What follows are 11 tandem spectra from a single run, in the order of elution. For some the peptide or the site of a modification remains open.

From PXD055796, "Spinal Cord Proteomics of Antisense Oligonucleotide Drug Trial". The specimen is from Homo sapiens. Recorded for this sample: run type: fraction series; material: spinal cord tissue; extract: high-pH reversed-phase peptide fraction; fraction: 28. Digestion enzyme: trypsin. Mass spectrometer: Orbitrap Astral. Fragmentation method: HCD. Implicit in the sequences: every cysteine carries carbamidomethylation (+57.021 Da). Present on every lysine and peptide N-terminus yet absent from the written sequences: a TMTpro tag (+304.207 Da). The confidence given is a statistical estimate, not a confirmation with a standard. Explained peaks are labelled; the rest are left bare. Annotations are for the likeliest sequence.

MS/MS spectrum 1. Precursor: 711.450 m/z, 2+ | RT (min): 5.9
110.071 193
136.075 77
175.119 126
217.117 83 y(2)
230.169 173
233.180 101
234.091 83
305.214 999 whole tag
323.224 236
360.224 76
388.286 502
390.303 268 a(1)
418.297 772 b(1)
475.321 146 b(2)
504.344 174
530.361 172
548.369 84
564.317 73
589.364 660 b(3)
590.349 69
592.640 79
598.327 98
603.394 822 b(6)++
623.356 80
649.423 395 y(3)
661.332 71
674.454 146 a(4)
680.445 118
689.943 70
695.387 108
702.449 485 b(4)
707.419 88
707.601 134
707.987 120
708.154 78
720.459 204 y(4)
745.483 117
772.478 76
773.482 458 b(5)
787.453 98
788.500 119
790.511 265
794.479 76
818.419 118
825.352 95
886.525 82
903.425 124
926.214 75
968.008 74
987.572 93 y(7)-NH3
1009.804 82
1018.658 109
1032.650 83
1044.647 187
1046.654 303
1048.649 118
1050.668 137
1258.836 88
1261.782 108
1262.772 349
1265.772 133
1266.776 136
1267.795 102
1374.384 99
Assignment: LGNLAKPT - 0.98
Chemical formula: C52[13C]14H114N12[15N]4O17 | Cleavages seen: 6 of 7 | Source protein: Myelin P2 protein (PMP2, P02689) | Residues: 33-40 | Measured neutral mass: 1420.885 Da

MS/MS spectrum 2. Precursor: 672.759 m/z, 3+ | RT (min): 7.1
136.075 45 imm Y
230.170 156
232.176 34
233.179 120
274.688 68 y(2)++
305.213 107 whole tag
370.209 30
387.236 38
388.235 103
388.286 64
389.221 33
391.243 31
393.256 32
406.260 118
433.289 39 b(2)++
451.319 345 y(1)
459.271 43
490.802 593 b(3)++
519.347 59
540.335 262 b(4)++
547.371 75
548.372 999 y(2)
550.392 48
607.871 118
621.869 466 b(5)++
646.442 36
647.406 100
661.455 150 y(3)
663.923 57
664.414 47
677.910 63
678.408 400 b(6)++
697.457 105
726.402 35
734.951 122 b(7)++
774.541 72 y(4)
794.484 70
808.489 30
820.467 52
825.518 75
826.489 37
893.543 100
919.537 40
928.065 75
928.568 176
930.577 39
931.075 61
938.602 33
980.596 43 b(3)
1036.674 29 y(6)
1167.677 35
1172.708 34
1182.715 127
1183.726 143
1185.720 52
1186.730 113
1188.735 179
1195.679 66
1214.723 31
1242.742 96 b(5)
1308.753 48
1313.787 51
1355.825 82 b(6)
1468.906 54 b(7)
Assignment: KQDVYLLPK - 0.99
Chemical formula: C76[13C]21H161N15[15N]6O23 | Cleavages seen: 7 of 8 | Measured neutral mass: 2015.255 Da

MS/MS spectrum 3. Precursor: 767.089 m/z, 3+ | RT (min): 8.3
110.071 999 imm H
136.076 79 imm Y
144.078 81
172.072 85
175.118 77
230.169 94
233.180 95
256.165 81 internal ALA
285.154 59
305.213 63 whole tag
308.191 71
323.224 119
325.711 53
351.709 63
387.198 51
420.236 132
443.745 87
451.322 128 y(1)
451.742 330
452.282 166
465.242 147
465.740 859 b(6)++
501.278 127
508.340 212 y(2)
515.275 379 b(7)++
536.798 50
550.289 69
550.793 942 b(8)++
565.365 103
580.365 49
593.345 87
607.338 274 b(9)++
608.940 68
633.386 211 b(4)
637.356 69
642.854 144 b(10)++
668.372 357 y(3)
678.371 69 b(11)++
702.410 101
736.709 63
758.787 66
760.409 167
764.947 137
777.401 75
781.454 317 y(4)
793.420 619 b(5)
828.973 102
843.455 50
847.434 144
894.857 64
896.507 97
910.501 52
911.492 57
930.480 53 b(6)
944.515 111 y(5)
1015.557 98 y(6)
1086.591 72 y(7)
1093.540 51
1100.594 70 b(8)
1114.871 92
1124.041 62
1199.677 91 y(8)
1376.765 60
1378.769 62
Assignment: GVTACHVALAAYLCGK - 0.99
Chemical formula: C89[13C]14H169N23[15N]4O27S2 | Cleavages seen: 12 of 15 | Source protein: Thiosulfate sulfurtransferase (TST, Q16762) | Residues: 251-266 | Measured neutral mass: 2298.245 Da

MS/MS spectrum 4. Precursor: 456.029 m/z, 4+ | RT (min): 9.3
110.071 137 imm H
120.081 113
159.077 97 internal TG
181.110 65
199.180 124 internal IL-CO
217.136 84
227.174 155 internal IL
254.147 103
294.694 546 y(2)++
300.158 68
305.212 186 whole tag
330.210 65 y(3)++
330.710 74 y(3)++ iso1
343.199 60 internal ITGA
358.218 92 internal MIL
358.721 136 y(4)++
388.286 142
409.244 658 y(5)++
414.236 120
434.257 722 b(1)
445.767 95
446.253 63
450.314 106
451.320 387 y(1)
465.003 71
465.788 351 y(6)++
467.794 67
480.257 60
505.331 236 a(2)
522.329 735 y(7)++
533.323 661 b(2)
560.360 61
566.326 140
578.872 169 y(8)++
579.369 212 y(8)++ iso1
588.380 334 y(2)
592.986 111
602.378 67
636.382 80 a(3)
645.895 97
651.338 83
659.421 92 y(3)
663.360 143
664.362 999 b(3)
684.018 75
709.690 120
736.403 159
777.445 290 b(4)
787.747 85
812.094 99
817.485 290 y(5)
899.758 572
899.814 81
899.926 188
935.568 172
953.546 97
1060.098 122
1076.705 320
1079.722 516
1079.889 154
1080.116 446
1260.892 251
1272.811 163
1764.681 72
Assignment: EVMILITGAHK as its M+1 isotope - 0.99
Chemical formula: C70[13C]14H144N16[15N]4O21S | Cleavages seen: 10 of 10 | Measured neutral mass: 1820.087 Da (M+1 peak)

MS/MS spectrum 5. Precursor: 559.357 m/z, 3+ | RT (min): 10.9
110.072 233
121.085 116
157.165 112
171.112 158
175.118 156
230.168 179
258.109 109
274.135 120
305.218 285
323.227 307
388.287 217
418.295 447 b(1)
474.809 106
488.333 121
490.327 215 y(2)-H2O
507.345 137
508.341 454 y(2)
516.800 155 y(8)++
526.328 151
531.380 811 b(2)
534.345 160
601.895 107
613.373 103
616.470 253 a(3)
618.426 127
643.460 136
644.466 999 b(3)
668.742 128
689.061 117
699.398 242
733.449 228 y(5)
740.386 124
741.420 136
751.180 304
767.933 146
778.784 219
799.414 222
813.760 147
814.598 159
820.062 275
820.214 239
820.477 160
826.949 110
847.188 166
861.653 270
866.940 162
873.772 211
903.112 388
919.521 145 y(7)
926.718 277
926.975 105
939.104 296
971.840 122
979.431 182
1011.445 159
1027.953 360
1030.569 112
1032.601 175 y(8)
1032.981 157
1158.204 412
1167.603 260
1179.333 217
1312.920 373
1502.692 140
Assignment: ILIIGES(-18.01)GVGK - 0.80
Measured neutral mass: 1675.049 Da

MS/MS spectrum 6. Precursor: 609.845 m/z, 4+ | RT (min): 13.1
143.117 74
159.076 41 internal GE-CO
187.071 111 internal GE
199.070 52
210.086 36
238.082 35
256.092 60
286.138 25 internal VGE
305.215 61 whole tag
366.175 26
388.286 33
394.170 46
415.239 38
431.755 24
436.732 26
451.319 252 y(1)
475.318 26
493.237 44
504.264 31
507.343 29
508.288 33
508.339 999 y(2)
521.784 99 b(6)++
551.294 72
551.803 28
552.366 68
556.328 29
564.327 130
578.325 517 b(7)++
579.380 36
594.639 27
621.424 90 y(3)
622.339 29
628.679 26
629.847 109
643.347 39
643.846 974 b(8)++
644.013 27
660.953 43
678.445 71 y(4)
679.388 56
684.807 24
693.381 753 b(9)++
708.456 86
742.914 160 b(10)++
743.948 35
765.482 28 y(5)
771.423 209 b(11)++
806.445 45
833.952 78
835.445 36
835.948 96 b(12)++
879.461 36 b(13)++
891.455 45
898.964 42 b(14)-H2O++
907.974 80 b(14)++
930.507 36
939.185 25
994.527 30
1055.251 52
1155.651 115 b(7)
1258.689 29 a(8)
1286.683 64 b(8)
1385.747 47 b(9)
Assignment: RGFEFTLMVVGESGLGK as its M+1 isotope - 0.99
Chemical formula: C98[13C]14H181N23[15N]4O30S | Cleavages seen: 11 of 16 | Source protein: Septin-7 (SEPTIN7, Q16181) | Residues: 47-63 | Measured neutral mass: 2435.351 Da (M+1 peak)

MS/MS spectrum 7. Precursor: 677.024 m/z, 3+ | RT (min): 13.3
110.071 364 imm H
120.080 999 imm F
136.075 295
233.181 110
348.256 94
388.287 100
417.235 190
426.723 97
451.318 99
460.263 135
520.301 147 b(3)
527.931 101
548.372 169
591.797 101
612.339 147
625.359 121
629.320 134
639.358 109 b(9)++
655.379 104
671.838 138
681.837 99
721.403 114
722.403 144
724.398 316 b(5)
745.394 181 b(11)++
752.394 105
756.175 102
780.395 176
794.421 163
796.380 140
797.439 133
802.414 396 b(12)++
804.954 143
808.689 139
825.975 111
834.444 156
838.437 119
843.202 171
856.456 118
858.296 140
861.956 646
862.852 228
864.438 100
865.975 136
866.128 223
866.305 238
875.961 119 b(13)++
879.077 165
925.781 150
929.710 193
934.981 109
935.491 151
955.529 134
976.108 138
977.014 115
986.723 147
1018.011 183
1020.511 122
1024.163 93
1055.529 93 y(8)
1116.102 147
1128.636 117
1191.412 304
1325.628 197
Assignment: SGAFGHLFRPDNFIF - 0.99
Chemical formula: C91[13C]7H138N22[15N]2O23 | Cleavages seen: 7 of 14 | Source protein: Tubulin beta-3 chain (TUBB3, Q13509) | Residues: 78-92 | Measured neutral mass: 2028.050 Da

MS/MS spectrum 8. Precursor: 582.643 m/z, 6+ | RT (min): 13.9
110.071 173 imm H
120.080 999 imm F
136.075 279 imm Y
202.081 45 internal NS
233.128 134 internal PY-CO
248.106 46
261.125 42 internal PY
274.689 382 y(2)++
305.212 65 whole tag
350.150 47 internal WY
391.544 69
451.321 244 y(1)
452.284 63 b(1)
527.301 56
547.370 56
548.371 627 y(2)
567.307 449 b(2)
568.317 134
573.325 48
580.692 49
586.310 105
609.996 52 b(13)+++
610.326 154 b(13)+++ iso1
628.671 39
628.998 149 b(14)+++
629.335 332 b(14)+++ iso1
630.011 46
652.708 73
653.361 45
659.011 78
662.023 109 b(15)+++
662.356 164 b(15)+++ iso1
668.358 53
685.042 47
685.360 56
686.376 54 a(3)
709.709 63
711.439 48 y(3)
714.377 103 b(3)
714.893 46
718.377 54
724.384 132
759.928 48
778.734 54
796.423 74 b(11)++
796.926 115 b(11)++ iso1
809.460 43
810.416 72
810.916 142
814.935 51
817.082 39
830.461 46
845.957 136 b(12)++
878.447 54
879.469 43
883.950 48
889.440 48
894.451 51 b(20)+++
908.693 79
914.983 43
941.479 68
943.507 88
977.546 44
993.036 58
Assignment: FDFPDELRPAVVHGVWYFNSPYPK as its M+2 isotope - 0.95
Chemical formula: C156[13C]14H240N34[15N]4O41 | Cleavages seen: 12 of 23 | Source protein: Myelin-associated glycoprotein (MAG, P20916) | Residues: 44-67 | Measured neutral mass: 3489.814 Da (M+2 peak)

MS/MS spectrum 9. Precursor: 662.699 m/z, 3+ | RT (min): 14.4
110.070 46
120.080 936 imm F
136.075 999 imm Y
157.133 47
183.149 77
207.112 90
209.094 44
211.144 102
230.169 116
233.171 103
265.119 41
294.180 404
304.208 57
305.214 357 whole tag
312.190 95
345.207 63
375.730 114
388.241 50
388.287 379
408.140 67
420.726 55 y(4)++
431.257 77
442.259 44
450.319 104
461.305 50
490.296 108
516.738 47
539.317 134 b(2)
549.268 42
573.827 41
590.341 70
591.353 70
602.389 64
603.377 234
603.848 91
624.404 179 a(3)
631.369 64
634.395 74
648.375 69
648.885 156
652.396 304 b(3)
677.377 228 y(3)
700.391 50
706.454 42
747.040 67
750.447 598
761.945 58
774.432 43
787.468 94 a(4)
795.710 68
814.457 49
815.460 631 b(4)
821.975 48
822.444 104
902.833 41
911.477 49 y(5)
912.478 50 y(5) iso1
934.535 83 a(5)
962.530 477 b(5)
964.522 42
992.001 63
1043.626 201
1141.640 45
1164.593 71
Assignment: FSLYFLAYED(-18.01)K - 0.50; or FSLYFLAYE(-18.01)DK - 0.35
The site of the modification is ambiguous.
Source protein: Lactoylglutathione lyase (GLO1, Q04760) | Residues: 68-78 | Measured neutral mass: 1985.075 Da

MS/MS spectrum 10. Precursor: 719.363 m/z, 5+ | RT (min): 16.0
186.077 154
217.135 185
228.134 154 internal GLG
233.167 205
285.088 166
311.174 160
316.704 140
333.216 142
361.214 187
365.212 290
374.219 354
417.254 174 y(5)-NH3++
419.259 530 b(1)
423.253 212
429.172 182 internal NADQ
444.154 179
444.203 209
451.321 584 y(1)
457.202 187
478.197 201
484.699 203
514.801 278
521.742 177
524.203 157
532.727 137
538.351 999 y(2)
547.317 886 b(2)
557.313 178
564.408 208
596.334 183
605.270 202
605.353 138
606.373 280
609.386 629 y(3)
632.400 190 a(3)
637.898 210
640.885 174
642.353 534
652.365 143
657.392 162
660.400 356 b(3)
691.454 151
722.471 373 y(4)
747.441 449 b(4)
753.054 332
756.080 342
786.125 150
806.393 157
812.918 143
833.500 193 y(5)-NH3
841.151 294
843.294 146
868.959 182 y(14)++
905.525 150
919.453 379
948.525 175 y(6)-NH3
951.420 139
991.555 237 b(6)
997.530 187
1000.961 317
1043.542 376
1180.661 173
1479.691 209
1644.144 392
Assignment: NQISPFISQMCNMLGLGDMNADQLASK as its M+1 isotope - 0.85
Chemical formula: C140[13C]14H253N37[15N]4O48S4 | Cleavages seen: 10 of 26 | Source protein: ATPase GET3 (GET3, O43681) | Residues: 195-221 | Measured neutral mass: 3591.779 Da (M+1 peak)

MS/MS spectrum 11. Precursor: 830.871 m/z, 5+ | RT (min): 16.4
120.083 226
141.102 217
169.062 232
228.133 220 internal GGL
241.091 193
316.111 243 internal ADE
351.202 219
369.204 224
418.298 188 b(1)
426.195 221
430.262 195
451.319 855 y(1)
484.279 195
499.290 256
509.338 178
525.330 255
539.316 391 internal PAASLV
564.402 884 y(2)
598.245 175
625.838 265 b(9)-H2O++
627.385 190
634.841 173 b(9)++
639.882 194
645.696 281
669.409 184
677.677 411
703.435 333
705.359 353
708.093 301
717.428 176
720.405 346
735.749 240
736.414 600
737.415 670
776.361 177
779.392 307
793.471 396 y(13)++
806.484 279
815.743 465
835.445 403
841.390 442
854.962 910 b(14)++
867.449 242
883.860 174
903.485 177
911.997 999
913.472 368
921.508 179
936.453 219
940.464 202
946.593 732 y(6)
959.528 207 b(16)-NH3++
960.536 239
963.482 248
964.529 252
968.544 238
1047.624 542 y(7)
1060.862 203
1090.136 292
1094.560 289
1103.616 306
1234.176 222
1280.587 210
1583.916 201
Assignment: LLLADEN(+0.98)GHVGGLNLLAAGAMAGVPAASLVTPADVIK as its M+2 isotope - 0.60
Measured neutral mass: 4149.319 Da (M+2 peak)